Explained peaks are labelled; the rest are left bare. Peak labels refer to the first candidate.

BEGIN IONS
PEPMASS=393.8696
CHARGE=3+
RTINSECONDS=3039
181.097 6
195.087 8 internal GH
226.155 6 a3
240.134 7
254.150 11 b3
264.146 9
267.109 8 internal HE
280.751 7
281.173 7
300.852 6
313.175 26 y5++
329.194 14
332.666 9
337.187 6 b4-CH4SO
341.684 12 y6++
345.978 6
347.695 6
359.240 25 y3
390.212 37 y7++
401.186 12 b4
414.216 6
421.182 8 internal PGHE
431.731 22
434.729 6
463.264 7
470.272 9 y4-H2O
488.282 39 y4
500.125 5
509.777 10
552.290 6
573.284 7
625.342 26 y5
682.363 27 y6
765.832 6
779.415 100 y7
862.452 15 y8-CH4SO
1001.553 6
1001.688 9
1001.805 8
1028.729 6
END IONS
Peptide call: PGVM[+15.9949]PGHEALR
Match probability: 0.98
Calculated mass: 1178.5866 Da
Mass error: +0.3 ppm
Intensity explained: 67%
Bonds covered: 6 of 10
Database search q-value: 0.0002
Residues whose order the peaks leave open: P1-V3, A9-R11

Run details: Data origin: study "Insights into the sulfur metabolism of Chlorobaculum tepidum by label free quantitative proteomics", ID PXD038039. The origin of the sample is Chlorobaculum tepidum TLS. For digestion, trypsin was used. Frag. method: HCD.